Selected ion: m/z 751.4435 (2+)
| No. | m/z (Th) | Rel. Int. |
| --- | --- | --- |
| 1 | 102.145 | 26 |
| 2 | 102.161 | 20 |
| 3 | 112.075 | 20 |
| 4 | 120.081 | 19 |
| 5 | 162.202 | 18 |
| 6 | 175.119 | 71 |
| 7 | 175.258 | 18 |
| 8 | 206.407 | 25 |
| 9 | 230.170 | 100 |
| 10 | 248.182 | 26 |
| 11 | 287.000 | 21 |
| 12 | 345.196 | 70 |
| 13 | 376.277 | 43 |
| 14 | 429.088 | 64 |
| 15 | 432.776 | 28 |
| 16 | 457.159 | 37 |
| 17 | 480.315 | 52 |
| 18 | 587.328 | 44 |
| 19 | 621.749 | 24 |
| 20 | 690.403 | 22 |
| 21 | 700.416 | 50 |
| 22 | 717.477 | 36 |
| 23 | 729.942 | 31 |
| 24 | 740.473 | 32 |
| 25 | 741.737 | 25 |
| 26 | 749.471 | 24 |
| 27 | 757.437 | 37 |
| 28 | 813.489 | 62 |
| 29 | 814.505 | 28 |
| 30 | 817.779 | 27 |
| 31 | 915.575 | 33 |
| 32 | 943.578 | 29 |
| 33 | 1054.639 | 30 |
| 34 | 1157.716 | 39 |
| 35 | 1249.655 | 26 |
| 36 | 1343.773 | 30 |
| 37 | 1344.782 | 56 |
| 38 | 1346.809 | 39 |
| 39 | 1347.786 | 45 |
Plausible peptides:
#1 (tmt)-DLELLIQTATR, probability 0.99
PTMs: a TMT 6/10/11-plex tag on the N-terminus
Molecular formula: C63[13C]4H117N16[15N]O21
Precursor error: +0.7 ppm
Protein match: Nucleobindin-1 (Nucb1, Q63083)
Location: 152-162
Residues the ladder does not order: L2-E3, I6-Q7, T8-T10
Fragment ions:
ion	m/z
y1	175.119
y8	915.575
b1	345.196
b3	587.328
b4	700.416
b5	813.489
b7	1054.639
intact tag	230.170

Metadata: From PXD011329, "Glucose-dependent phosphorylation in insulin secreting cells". The sample derives from Rattus norvegicus. Recorded for this sample: strain: INS-1E; material: cell lysate; medium: Krebs-Ringer bicarbonate HEPES buffer; multiplexed conditions: high glucose 16.7 mM and low glucose 2.5 mM at 5, 30 and 60 min. Proteins were digested with trypsin. The experiment used LTQ Orbitrap Elite as its mass spectrometer.